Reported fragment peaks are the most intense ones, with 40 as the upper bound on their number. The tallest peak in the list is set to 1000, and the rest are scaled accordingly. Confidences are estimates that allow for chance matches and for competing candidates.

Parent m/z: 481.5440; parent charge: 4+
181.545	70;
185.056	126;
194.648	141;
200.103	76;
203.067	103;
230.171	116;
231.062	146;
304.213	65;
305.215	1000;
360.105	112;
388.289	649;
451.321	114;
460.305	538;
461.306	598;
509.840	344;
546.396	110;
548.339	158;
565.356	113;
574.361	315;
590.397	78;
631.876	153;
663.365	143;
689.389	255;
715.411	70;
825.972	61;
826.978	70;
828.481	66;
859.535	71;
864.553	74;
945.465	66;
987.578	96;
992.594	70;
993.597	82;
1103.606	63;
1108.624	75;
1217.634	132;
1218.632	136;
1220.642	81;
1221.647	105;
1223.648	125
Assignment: LK[TMTpro]DDEVAQLRK[TMTpro]
Match confidence: almost certain
Calculated monoisotopic mass: 1922.1446 Da
Precursor error: +1.2 ppm
Bonds covered: 7 of 10
Protein: L-lactate dehydrogenase B chain (Ldhb, P16125)
Species: Mus musculus
Peak labels: 304.21 y2²⁺, 305.22 cleaved tag, 360.11 internal DDE, 451.32 y1, 460.31 y5²⁺, 509.84 y6²⁺, 546.40 b2, 565.36 y7-H2O²⁺, 574.36 y7²⁺, 590.40 y2-NH3, 631.88 y8²⁺, 663.37 internal K[TMTpro]DD, 689.39 y9²⁺

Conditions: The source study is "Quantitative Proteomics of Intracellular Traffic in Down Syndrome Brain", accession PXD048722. Species sampled: Mus musculus. Sample details: strain: Ts65Dn x B6C3F1 offspring; material: cerebral cortex synaptic fraction; extract: Triton-insoluble synaptic fraction. Digestion protease: trypsin. Instrument used: Orbitrap Fusion.